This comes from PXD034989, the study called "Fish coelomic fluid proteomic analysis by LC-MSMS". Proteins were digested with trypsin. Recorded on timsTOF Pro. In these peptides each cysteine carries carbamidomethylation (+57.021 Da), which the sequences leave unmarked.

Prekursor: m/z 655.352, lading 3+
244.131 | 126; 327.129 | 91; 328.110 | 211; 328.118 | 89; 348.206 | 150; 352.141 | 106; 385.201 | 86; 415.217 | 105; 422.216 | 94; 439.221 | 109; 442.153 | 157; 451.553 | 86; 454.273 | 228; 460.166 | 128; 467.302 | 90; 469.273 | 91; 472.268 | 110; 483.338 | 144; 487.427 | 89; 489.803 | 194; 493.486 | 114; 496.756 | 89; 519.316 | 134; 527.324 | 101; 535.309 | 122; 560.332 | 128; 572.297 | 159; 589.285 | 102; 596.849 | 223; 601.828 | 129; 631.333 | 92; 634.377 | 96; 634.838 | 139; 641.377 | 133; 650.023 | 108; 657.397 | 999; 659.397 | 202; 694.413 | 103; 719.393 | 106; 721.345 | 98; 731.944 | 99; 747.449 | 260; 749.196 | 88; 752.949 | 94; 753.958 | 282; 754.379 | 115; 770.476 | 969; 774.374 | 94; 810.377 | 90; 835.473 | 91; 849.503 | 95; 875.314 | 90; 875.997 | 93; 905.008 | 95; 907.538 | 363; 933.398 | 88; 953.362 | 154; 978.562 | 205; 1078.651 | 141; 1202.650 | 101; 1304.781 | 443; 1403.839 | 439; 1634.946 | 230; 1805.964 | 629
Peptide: GTGDETVLNVAHIPVLSNK [very high]
Mods: none | Molecular formula: C85H142N24O29 | Explained intensity: 47% | Bond coverage: 9 of 18 | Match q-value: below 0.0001 | Protein match: Macrophage stimulating 1 (mst1, A0A8D0A2A7) | Residues: 668-686 | Neutral mass: 1963.034 Da
Assignments: 657.397: y6 | 770.476: y7 | 1805.964: y17 | 1304.781: y12 | 1403.839: y13 | 907.538: y8 | 454.273: y8++ | 978.562: y9 | 442.153: b5-H2O | 348.206: internal-HIP | 460.166: b5 | 560.332: y5 | 244.131: y2-NH3 | 589.285: b12-NH3++ | 422.216: internal-NVAH | 752.949: y14++